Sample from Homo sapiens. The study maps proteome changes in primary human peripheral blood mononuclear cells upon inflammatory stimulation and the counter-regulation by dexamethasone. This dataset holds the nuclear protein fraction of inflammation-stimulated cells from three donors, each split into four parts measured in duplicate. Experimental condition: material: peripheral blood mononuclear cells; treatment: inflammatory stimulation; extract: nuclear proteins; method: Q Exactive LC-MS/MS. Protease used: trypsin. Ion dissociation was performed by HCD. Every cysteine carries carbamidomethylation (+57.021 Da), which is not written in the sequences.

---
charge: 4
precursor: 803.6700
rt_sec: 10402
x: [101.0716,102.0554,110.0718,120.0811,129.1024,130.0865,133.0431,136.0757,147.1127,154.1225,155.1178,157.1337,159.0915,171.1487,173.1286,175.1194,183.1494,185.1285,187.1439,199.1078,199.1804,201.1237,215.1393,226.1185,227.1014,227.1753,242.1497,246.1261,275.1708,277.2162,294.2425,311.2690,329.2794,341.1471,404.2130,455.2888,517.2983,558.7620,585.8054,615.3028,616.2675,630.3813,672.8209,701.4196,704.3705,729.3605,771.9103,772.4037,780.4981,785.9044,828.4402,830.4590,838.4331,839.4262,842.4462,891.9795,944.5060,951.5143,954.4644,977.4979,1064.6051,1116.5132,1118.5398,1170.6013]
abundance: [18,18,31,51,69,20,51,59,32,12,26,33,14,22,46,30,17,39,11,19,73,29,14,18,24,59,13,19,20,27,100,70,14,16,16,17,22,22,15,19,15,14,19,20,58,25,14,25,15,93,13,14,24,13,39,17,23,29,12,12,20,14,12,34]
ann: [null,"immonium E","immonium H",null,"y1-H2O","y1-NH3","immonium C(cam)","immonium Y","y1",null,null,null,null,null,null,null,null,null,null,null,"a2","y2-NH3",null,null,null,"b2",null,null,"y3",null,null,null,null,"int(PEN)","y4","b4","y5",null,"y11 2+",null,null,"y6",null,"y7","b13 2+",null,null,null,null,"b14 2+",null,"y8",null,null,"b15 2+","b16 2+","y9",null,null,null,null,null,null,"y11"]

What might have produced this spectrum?
LLLDPYGGHRDVAYIVVCPENEALLEGAK
Match confidence: very strong